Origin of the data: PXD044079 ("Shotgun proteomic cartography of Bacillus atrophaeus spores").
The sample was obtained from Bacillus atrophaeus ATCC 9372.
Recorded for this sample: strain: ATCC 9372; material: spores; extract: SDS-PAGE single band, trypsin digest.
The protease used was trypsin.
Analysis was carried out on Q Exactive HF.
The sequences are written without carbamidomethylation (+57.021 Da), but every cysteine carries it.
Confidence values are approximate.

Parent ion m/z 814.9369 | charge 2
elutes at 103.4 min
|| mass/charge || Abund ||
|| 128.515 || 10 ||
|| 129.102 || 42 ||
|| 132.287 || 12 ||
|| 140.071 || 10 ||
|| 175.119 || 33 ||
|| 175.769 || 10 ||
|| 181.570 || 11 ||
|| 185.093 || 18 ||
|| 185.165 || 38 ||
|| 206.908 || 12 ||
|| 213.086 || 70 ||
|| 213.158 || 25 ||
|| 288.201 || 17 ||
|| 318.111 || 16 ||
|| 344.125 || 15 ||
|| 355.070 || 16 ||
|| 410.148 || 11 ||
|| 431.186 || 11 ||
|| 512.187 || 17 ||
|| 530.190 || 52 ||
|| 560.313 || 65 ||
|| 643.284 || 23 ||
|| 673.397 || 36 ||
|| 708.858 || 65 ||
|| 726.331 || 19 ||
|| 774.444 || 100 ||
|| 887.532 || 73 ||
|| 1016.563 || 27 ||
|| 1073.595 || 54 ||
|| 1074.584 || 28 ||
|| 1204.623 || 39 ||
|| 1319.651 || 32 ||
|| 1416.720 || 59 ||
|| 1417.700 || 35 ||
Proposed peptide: VIPDMGEITIGQTVR - 0.99
Chemical formula: C70H121N19O23S; Calculated monoisotopic mass: 1627.8603 Da; Error: -0.7 ppm; Intensity explained: 74%; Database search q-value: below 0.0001; From protein: ABC protein involved in RecA-independent precise excision of transposons (BATR1942_01285, A0ABN3Z5H3); Protein positions: 368-382; Taxon: Bacillus atrophaeus; Neutral mass: 1627.859 Da; Order not shown by the fragments: V1-I2, G11-V14
Peak annotations: 175.119 = y1, 185.093 = int PD-CO, 185.165 = a2, 213.086 = int PD, 213.158 = b2, 318.111 = int MGE, 344.125 = int PDM, 530.190 = int PDMGE, 560.313 = y5, 673.397 = y6, 708.858 = y13^2, 774.444 = y7, 887.532 = y8, 1016.563 = y9, 1073.595 = y10, 1204.623 = y11, 1319.651 = y12, 1416.720 = y13